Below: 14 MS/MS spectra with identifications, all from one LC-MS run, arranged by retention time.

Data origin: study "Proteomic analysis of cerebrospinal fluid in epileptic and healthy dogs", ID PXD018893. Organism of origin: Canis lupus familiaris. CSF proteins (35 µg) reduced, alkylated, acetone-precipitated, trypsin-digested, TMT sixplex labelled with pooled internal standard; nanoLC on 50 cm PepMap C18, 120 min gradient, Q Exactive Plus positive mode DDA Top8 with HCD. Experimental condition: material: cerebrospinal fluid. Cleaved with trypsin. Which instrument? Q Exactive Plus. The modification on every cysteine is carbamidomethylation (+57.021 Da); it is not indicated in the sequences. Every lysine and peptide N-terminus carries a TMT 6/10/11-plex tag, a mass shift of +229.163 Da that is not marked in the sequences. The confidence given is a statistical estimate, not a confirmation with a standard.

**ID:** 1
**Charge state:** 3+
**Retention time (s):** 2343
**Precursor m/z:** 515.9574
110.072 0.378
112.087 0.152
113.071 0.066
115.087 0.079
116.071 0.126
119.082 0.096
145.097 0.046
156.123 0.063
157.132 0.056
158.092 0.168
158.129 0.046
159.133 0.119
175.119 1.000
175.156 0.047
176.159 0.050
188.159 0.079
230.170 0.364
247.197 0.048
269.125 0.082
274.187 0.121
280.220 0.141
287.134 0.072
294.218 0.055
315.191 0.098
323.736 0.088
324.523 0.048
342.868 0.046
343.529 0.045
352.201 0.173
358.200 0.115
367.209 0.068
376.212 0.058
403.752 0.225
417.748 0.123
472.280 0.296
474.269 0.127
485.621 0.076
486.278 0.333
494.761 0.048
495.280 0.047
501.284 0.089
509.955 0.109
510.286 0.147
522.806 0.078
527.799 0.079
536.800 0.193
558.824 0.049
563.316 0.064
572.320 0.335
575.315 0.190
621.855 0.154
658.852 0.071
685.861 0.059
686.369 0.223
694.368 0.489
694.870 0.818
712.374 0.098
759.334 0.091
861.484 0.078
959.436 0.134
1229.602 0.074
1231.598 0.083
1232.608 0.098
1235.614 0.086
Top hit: KSCHTAVER [high, 99%]
Modifications: only the fixed ones
Theoretical neutral mass: 1544.8499 Da
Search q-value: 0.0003
Species: Canis lupus
Measured neutral mass: 1544.850 Da
Identified fragments:
175.119  y1 +R
474.269  y4 +AVE
575.315  y5 +T
712.374  y6 +H
959.436  y8 +SC
294.218  b1²⁺ +K
417.748  b3²⁺ +SC
486.278  b4²⁺ +H
536.800  b5²⁺ +T
572.320  b6²⁺ +A
621.855  b7²⁺ +V
686.369  b8²⁺ +E
158.092  y1-NH3
287.134  y2-NH3
694.368  y6-H2O
527.799  b5-H2O²⁺
563.316  b6-H2O²⁺
509.955  p-H2O³⁺
510.286  p-NH3³⁺
110.072  Imm-H
112.087  Imm-R-NH3
230.170  whole tag

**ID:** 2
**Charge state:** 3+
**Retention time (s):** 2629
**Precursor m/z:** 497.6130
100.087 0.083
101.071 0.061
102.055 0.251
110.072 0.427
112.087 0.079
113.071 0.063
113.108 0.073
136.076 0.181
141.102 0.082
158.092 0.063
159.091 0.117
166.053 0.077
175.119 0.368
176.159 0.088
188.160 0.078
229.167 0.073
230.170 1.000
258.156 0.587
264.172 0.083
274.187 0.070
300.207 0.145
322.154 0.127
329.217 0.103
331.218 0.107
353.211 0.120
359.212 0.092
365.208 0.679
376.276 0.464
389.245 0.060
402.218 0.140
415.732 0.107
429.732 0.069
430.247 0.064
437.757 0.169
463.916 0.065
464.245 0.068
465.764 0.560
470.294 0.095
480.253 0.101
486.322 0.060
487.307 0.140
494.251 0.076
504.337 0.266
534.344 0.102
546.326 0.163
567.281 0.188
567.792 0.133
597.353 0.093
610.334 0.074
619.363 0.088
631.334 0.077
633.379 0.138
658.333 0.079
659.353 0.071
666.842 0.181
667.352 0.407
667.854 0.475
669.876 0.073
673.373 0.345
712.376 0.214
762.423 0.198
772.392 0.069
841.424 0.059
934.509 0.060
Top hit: ERVDEEQK [high, 99%]
Modifications: only the fixed ones
Theoretical neutral mass: 1489.8142 Da
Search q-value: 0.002
Species: Canis lupus
Measured neutral mass: 1489.817 Da
Identified fragments:
376.276  y1 +K
504.337  y2 +Q
633.379  y3 +E
762.423  y4 +E
359.212  b1 +E
258.156  b2²⁺ +R
365.208  b4²⁺ +VD
429.732  b5²⁺ +E
494.251  b6²⁺ +E
486.322  y2-H2O
487.307  y2-NH3
480.253  y6-NH3²⁺
597.353  b3-NH3
712.376  b4-NH3
841.424  b5-NH3
331.218  a1
101.071  Imm-Q
102.055  Imm-E
112.087  Imm-R-NH3
230.170  whole tag

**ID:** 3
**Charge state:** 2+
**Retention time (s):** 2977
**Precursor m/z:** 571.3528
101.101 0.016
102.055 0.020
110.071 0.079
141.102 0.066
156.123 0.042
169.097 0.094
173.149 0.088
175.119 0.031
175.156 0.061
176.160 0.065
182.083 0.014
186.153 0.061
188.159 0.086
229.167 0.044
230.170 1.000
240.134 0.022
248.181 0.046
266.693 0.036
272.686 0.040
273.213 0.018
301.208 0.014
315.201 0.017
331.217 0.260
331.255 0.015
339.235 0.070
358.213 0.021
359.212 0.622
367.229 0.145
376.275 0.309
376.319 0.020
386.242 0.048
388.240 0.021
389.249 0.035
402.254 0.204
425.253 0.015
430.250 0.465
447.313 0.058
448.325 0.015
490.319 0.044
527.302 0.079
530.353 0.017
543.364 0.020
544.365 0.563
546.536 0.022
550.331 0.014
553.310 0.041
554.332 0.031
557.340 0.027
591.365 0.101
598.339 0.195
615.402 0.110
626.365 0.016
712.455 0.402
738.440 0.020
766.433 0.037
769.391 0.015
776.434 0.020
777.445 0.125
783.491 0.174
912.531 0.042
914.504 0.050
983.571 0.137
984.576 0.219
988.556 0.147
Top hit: EAPAPAK [high, 99%]
Modifications: only the fixed ones
Theoretical neutral mass: 1140.6909 Da
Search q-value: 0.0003
Species: Canis lupus
Measured neutral mass: 1140.691 Da
Identified fragments:
376.275  y1 +K
447.313  y2 +A
544.365  y3 +P
615.402  y4 +A
712.455  y5 +P
783.491  y6 +A
359.212  b1 +E
430.250  b2 +A
527.302  b3 +P
598.339  b4 +A
766.433  b6 +PA
331.217  a1
402.254  a2
141.102  internal AP-CO
169.097  internal AP
240.134  internal APA
102.055  Imm-E
230.170  whole tag

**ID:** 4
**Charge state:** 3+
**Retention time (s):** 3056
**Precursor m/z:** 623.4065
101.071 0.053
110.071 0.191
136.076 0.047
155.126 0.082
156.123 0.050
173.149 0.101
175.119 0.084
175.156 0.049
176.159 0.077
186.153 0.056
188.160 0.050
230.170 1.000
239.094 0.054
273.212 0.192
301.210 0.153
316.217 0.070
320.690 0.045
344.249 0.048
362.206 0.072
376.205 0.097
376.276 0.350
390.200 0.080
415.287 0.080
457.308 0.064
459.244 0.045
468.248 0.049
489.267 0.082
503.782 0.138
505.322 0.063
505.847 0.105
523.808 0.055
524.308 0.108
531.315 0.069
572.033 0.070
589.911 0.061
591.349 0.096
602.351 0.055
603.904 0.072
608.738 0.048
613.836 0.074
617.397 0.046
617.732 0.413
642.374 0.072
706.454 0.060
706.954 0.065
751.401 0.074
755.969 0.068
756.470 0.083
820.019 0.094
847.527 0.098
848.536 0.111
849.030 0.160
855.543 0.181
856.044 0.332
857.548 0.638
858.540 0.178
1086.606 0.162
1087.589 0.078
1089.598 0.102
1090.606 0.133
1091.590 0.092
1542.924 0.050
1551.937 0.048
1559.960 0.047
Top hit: ARPVKPVASQK [high, 98%]
Modifications: only the fixed ones
Theoretical neutral mass: 1867.1976 Da
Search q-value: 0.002
Measured neutral mass: 1867.198 Da
Identified fragments:
376.276  y1 +K
706.454  y9²⁺
301.210  b1 +A
457.308  b2 +R
505.847  b5²⁺ +PVK
603.904  b7²⁺ +PV
273.212  a1
617.397  p-H2O³⁺
617.732  p-NH3³⁺
101.071  Imm-Q
230.170  whole tag
706.954  y9²⁺ M+1

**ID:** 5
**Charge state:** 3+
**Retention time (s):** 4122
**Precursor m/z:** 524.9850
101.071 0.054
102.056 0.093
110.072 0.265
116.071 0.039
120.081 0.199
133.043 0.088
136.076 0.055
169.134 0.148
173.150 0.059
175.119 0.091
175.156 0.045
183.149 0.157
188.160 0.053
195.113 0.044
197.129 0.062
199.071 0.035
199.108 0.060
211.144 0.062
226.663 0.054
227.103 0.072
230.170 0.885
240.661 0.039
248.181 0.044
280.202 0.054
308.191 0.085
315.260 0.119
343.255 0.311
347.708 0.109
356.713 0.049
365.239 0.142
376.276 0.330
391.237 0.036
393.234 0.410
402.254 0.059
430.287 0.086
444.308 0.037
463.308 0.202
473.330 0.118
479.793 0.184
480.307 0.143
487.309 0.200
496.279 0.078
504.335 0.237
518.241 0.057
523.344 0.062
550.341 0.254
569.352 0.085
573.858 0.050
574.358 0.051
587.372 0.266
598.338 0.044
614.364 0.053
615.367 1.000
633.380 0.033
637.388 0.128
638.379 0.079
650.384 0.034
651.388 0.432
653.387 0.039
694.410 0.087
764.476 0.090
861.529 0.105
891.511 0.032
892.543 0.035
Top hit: LSGQPPITSSK [high, 99%]
Modifications: only the fixed ones
Theoretical neutral mass: 1571.9289 Da
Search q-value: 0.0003
Species: Canis lupus
Measured neutral mass: 1571.933 Da
Identified fragments:
376.276  y1 +K
463.308  y2 +S
550.341  y3 +S
651.388  y4 +T
764.476  y5 +I
861.529  y6 +P
479.793  y7²⁺ +P
343.255  b1 +L
430.287  b2 +S
487.309  b3 +G
615.367  b4 +Q
633.380  y4-H2O
598.338  b4-NH3
694.410  b5-H2O
315.260  a1
587.372  a4
496.279  internal PPITS
101.071  Imm-Q
230.170  whole tag

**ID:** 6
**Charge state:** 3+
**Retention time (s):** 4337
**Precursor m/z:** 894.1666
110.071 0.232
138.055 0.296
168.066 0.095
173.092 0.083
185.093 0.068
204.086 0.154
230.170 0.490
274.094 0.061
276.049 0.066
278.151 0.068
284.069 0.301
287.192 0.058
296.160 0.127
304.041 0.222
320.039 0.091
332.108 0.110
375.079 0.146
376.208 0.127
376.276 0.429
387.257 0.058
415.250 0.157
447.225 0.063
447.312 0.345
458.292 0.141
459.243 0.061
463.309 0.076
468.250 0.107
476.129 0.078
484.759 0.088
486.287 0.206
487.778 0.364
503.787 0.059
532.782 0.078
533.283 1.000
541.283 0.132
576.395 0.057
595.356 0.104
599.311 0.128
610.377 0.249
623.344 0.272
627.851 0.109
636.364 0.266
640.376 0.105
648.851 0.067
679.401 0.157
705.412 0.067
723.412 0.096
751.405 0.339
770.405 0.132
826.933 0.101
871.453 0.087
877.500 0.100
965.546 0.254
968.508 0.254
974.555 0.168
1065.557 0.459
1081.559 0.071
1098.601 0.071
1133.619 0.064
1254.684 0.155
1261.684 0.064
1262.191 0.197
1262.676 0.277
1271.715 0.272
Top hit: GQAHQPSVYVLPPSREELSK [high, 99%]
Modifications: only the fixed ones
Theoretical neutral mass: 2679.4750 Da
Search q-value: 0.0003
Measured neutral mass: 2679.478 Da
Identified fragments:
376.276  y1 +K
463.309  y2 +S
576.395  y3 +L
1271.715  y9
636.364  y9²⁺
965.546  y15²⁺
1133.619  y18²⁺ +AHQ
287.192  b1 +G
415.250  b2 +Q
486.287  b3 +A
623.344  b4 +H
751.405  b5 +Q
376.208  b5²⁺
468.250  b7²⁺ +PS
599.311  b9²⁺ +VY
648.851  b10²⁺ +V
1254.684  y9-NH3
627.851  y9-NH3²⁺
459.243  b7-H2O²⁺
387.257  a2
458.292  a3
595.356  a4
723.412  a5
447.225  internal PSVY
110.071  Imm-H
230.170  whole tag

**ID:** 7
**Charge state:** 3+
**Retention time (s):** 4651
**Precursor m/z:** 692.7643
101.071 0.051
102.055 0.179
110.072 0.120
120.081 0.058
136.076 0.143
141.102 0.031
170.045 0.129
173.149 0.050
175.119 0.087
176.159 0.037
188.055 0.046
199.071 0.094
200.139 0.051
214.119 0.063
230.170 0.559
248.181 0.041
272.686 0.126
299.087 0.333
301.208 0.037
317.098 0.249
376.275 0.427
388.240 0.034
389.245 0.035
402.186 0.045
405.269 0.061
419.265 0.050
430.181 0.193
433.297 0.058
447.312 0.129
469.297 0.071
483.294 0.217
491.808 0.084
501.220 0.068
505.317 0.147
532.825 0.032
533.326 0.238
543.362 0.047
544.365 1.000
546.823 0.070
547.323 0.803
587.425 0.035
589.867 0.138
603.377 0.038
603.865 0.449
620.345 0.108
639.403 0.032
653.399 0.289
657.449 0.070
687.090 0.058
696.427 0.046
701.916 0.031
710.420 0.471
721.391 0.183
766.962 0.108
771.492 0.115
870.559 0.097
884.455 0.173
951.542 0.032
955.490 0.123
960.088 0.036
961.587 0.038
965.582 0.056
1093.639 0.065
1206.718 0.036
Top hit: KSYQQIVNIPAK [high, 99%]
Modifications: only the fixed ones
Theoretical neutral mass: 2075.2711 Da
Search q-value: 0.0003
Species: Canis lupus
Measured neutral mass: 2075.271 Da
Identified fragments:
376.275  y1 +K
447.312  y2 +A
544.365  y3 +P
272.686  y3²⁺
657.449  y4 +I
771.492  y5 +N
870.559  y6 +V
701.916  y10²⁺
587.425  b1 +K
419.265  b3²⁺ +SY
965.582  b4 +Q
483.294  b4²⁺
1093.639  b5 +Q
547.323  b5²⁺
1206.718  b6 +I
603.865  b6²⁺
653.399  b7²⁺ +V
710.420  b8²⁺ +N
766.962  b9²⁺ +I
687.090  p-NH3³⁺
214.119  internal VN
101.071  Imm-Q
136.076  Imm-Y
230.170  whole tag

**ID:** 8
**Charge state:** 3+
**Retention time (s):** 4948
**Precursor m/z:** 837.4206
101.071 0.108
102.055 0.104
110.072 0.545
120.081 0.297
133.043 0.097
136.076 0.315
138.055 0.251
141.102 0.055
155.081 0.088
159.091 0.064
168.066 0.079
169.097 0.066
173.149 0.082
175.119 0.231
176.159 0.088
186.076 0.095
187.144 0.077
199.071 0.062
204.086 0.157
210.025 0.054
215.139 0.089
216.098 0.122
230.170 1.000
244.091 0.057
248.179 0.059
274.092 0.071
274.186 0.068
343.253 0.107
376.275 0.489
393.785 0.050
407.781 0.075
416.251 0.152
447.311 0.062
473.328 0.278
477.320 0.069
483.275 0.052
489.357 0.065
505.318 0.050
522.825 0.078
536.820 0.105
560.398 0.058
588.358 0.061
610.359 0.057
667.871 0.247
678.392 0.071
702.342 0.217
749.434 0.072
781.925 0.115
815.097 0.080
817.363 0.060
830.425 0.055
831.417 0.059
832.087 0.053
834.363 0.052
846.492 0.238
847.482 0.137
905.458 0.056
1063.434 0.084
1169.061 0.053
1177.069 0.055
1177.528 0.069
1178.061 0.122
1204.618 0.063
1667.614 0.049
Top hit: KVQEEFDIDMDAPETER [high, 99%]
Modifications: only the fixed ones
Theoretical neutral mass: 2509.2412 Da
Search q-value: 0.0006
Species: Canis lupus
Measured neutral mass: 2509.240 Da
Identified fragments:
175.119  y1 +R
702.342  y6
817.363  y7 +D
1063.434  y9 +DM
407.781  b3²⁺ +KVQ
536.820  b5²⁺ +EE
610.359  b6²⁺ +F
667.871  b7²⁺ +D
781.925  b9²⁺ +ID
831.417  p-H2O³⁺
101.071  Imm-Q
102.055  Imm-E
120.081  Imm-F
230.170  whole tag

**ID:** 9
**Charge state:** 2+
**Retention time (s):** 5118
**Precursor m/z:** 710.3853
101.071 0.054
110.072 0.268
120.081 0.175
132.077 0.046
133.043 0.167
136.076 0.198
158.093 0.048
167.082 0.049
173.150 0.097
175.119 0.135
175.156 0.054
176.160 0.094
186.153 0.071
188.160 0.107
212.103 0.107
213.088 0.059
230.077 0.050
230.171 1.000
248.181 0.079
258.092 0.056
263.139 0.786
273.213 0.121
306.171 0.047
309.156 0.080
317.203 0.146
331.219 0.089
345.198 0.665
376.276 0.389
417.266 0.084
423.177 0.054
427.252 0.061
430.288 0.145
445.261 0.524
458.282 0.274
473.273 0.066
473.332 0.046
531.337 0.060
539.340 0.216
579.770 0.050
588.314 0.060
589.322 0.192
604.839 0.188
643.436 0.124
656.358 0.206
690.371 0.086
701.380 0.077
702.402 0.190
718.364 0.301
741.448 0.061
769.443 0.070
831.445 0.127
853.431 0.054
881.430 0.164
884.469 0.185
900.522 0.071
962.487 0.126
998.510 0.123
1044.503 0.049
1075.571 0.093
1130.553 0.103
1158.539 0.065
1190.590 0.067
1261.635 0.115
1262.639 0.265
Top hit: DIMEYYK [high, 99%]
Modifications: only the fixed ones
Theoretical neutral mass: 1418.7521 Da
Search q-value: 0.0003
Measured neutral mass: 1418.756 Da
Identified fragments:
376.276  y1 +K
539.340  y2 +Y
702.402  y3 +Y
831.445  y4 +E
962.487  y5 +M
1075.571  y6 +I
345.198  b1 +D
458.282  b2 +I
589.322  b3 +M
718.364  b4 +E
881.430  b5 +Y
317.203  a1
430.288  a2
690.371  a4
853.431  a5
701.380  p-H2O²⁺
136.076  Imm-Y
230.171  whole tag

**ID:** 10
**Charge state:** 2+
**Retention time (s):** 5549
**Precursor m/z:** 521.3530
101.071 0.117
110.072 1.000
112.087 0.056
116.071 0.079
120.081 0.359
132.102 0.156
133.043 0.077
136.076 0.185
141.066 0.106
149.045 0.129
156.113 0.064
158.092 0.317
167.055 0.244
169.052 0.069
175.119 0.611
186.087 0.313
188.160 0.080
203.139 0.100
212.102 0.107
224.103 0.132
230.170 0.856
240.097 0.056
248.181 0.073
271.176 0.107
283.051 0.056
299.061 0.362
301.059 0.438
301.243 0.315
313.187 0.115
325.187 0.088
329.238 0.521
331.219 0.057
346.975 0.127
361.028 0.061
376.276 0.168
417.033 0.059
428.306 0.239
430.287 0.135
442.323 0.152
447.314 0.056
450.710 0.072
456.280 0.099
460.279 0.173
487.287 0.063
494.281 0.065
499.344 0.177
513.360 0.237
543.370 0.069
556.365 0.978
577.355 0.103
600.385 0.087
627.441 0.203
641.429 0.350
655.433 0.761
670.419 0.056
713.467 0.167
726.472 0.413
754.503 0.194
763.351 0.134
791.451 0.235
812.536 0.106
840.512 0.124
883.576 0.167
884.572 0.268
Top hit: VLAQLLR [high, 99%]
Modifications: only the fixed ones
Theoretical neutral mass: 1040.6909 Da
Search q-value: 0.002
Measured neutral mass: 1040.691 Da
Identified fragments:
175.119  y1 +R
600.385  y5
713.467  y6 +L
329.238  b1 +V
442.323  b2 +L
513.360  b3 +A
754.503  b5 +QL
158.092  y1-NH3
271.176  y2-NH3
301.243  a1
313.187  internal LAQ
101.071  Imm-Q
112.087  Imm-R-NH3
230.170  whole tag

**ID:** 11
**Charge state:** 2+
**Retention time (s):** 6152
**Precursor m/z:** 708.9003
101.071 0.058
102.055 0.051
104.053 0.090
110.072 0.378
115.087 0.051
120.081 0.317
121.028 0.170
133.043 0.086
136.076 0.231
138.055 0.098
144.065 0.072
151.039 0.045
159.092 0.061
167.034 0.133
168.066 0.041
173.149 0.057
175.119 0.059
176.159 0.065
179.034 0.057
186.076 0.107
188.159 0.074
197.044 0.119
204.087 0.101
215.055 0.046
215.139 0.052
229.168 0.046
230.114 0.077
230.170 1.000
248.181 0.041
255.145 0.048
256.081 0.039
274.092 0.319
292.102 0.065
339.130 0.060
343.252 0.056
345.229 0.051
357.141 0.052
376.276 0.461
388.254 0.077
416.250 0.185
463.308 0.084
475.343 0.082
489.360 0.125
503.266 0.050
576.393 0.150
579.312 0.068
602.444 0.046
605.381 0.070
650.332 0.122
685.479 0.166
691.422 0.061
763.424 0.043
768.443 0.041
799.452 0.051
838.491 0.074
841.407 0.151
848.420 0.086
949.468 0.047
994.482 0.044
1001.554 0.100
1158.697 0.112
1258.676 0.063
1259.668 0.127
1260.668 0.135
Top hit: WYFDLSK [high, 99%]
Modifications: only the fixed ones
Theoretical neutral mass: 1415.7855 Da
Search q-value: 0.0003
Species: Canis lupus
Measured neutral mass: 1415.786 Da
Identified fragments:
376.276  y1 +K
463.308  y2 +S
576.393  y3 +L
691.422  y4 +D
838.491  y5 +F
1001.554  y6 +Y
416.250  b1 +W
579.312  b2 +Y
841.407  b4 +FD
388.254  a1
120.081  Imm-F
136.076  Imm-Y
159.092  Imm-W
230.170  whole tag
Likely co-fragmented peptide: GDTFICAVMHEALHNHYTQK (4+), giving b3 503.266, y3 605.381, b4 650.332, b5 763.424, y4 768.443, b7 994.482

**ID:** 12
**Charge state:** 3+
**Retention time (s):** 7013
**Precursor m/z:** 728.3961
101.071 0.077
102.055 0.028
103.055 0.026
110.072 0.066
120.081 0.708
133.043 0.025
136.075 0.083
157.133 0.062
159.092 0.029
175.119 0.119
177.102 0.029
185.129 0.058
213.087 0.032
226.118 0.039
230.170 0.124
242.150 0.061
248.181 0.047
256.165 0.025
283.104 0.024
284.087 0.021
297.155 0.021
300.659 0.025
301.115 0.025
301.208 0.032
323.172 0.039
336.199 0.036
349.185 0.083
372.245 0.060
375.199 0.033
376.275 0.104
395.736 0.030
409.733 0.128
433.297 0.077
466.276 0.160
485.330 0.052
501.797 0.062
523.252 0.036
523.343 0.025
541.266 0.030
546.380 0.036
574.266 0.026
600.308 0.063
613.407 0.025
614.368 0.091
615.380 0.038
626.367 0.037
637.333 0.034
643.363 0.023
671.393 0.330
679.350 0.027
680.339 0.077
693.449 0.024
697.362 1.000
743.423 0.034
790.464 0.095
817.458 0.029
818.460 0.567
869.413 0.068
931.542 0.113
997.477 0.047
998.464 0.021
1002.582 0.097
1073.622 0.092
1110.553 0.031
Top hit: AALEGFLAALQGDPPQAER [high, 99%]
Modifications: only the fixed ones
Theoretical neutral mass: 2182.1585 Da
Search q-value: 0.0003
Species: Canis lupus
Measured neutral mass: 2182.166 Da
Identified fragments:
175.119  y1 +R
375.199  y3 +AE
600.308  y5 +PQ
300.659  y5²⁺
697.362  y6 +P
349.185  y6²⁺
869.413  y8 +GD
997.477  y9 +Q
1110.553  y10 +L
301.208  b1 +A
372.245  b2 +A
485.330  b3 +L
614.368  b4 +E
671.393  b5 +G
818.460  b6 +F
931.542  b7 +L
1002.582  b8 +A
1073.622  b9 +A
679.350  y6-H2O
680.339  y6-NH3
790.464  a6
157.133  internal AL-CO
185.129  internal AL
213.087  internal DP
226.118  internal PQ
242.150  internal LQ
256.165  internal LAA
297.155  internal PQA
301.115  internal QGD
323.172  internal PPQ
523.252  internal PPQAE
101.071  Imm-Q
102.055  Imm-E
120.081  Imm-F
230.170  whole tag

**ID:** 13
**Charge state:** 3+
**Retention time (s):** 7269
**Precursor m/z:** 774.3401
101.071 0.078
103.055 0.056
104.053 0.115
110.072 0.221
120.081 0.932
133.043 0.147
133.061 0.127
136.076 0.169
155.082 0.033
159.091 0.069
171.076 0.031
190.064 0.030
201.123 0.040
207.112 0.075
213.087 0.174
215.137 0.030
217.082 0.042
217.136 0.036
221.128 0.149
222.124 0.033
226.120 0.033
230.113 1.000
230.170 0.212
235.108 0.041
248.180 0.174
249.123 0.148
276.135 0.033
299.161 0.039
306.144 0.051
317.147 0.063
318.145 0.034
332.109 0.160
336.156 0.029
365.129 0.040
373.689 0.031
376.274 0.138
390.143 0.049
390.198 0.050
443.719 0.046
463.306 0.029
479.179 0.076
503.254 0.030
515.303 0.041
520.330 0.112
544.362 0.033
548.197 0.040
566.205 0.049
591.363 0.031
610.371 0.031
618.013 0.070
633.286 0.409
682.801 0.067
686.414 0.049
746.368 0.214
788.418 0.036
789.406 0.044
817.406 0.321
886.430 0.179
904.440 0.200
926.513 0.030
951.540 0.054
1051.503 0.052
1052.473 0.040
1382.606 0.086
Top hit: CQDLASFTDDMITFGCPN [high, 99%]
Modifications: only the fixed ones
Theoretical neutral mass: 2320.0013 Da
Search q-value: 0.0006
Species: Canis lupus
Measured neutral mass: 2319.998 Da
Identified fragments:
133.061  y1 +N
230.113  y2 +P
390.143  y3 +C
390.198  b1 +C
633.286  b3 +QD
746.368  b4 +L
817.406  b5 +A
904.440  b6 +S
1051.503  b7 +F
1382.606  b10 +TDD
213.087  y2-NH3
886.430  b6-H2O
789.406  a5
207.112  internal SF-CO
215.137  internal IT
217.082  internal TD
221.128  internal FT-CO
235.108  internal SF
249.123  internal FT
306.144  internal ASF
318.145  internal SFT-H2O
332.109  internal TDD
336.156  internal SFT
365.129  internal FGC
479.179  internal FTDD
101.071  Imm-Q
104.053  Imm-M
120.081  Imm-F
133.043  Imm-C(cam)
230.170  whole tag

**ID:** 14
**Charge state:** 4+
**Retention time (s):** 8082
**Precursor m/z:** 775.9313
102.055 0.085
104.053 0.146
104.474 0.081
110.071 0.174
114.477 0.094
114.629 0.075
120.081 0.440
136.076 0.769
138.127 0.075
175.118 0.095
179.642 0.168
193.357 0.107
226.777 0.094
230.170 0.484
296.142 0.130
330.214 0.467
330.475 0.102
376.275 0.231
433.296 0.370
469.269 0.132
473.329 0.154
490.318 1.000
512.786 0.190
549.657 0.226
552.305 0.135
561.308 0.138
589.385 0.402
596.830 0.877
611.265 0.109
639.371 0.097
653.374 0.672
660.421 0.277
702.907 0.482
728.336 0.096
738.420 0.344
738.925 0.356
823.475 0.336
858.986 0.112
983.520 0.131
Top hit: LHLQTDSPALVALGAMDMALYAVGGK [high, 99%]
Modifications: only the fixed ones
Theoretical neutral mass: 3099.6866 Da
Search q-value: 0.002
Measured neutral mass: 3099.696 Da
Identified fragments:
376.275  y1 +K
433.296  y2 +G
490.318  y3 +G
589.385  y4 +V
660.421  y5 +A
823.475  y6 +Y
469.269  b6²⁺
512.786  b7²⁺ +S
561.308  b8²⁺ +P
596.830  b9²⁺ +A
653.374  b10²⁺ +L
702.907  b11²⁺ +V
738.420  b12²⁺ +A
858.986  b15²⁺ +LGA
552.305  b8-H2O²⁺
104.053  Imm-M
110.071  Imm-H
136.076  Imm-Y
230.170  whole tag
738.925  b12²⁺ M+1